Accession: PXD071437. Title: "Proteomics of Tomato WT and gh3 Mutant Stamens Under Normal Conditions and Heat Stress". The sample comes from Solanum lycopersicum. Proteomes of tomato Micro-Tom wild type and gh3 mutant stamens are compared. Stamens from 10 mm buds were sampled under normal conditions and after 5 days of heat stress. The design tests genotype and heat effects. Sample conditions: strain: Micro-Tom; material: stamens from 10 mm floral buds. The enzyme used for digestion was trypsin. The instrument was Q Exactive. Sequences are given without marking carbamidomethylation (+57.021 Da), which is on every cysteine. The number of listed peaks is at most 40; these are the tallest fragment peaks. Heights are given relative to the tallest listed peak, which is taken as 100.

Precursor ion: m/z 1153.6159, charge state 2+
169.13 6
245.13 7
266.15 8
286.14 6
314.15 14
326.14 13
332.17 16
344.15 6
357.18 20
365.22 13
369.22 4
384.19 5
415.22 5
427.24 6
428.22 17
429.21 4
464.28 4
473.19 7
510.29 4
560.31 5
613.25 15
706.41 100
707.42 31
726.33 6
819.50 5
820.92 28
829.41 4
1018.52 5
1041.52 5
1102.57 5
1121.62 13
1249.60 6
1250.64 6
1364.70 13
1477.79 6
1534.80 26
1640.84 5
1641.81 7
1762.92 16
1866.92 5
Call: LMSLVDLGLNESSQIPYSVIK
Assignment confidence: 99%
Other possibilities: nothing close
Modified residues: none
Formula: C103H172N24O33S
Calculated mass: 2305.2239 Da
Error: -2.9 ppm
Intensity explained: 55%
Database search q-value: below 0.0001
Protein's organism: Solanum lycopersicum
Measured neutral mass: 2305.217 Da
Annotated peaks:
169.13 6 unassigned
245.13 7 b2
266.15 8 unassigned
286.14 6 int(DLG)
314.15 14 b3-H2O
326.14 13 unassigned
332.17 16 b3
344.15 6 unassigned
357.18 20 int(LNE)
365.22 13 unassigned
369.22 4 unassigned
384.19 5 unassigned
415.22 5 unassigned
427.24 6 b4-H2O
428.22 17 unassigned
429.21 4 unassigned
464.28 4 unassigned
473.19 7 unassigned
510.29 4 unassigned
560.31 5 int(PYSVI)
613.25 15 unassigned
706.41 100 y6
707.42 31 unassigned
726.33 6 unassigned
819.50 5 y7
820.92 28 unassigned
829.41 4 unassigned
1018.52 5 unassigned
1041.52 5 unassigned
1102.57 5 unassigned
1121.62 13 y10
1249.60 6 unassigned
1250.64 6 y11
1364.70 13 y12
1477.79 6 y13
1534.80 26 y14
1640.84 5 unassigned
1641.81 7 unassigned
1762.92 16 y16
1866.92 5 unassigned